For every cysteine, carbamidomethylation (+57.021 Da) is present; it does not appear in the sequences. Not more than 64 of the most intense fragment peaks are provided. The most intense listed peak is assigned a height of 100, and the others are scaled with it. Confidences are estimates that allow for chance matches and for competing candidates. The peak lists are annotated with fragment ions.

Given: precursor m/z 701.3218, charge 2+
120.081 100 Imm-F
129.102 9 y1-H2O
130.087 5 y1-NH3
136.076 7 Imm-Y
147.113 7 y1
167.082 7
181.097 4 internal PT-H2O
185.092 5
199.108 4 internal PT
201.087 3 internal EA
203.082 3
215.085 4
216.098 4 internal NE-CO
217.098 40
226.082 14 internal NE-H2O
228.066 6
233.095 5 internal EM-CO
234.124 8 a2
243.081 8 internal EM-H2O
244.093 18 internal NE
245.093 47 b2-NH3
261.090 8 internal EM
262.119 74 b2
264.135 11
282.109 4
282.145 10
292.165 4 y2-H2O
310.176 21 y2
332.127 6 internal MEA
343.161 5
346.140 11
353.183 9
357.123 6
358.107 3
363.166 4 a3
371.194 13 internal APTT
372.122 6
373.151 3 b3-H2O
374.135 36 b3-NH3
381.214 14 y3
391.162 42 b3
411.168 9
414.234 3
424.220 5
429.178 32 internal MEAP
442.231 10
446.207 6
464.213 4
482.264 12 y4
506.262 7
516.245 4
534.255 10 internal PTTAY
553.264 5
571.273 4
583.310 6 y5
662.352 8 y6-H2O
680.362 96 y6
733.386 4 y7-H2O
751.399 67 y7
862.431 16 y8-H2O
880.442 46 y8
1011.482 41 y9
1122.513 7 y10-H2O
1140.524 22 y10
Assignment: FNEMEAPTTAYK, firm, 99%
Modified residues: none
Chemical formula: C62H92N14O21S
Precursor mass error: +0.6 ppm
Matched intensity: 82%
Bond coverage: 10 of 11
Protein match: Hematopoietic lineage cell-specific protein (HCLS1, P14317)
Position in protein: 212-223
Organism: Homo sapiens
Observed mass: 1400.629 Da

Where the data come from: Sample species: Homo sapiens. Fragmentation was done with HCD.